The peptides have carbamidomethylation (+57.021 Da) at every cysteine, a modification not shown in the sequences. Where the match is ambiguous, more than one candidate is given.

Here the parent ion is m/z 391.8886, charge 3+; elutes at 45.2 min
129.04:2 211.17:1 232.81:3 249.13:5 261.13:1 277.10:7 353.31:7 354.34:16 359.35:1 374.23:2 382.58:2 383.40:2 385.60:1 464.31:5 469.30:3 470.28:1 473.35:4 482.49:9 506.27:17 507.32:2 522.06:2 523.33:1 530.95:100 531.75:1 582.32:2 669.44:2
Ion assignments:
mz,ion
464.31,y4
232.81,y4²⁺
353.31,y6²⁺
482.49,y8²⁺
530.95,y9²⁺
354.34,y9³⁺
469.30,b4
582.32,b5
473.35,y8-H2O²⁺
522.06,y9-H2O²⁺
470.28,b4 iso1
Best match: LPEELKPYGK
ID confidence: 0.99
Competing matches: n/a
Modified residues: none
Chemical formula: C55H88N12O16
Precursor mass error: -0.1 ppm
Intensity explained: 76%
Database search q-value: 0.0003
Protein match: Probable NADH-dependent butanol dehydrogenase 1 (yugJ, O05239)
Residues: 22-31
Residues whose order the peaks leave open: P7-K10

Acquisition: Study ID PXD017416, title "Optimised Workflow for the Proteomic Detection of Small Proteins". The specimen is from Bacillus subtilis subsp. subtilis str. 168. The sample: strain: 168 trp+; material: cells; extract: trypsin digest; method: LTQ Orbitrap Elite, CID. The peptides come from proteins digested with trypsin. Peptides were fragmented with CID. Expect fragment mass errors of up to 0.5 m/z.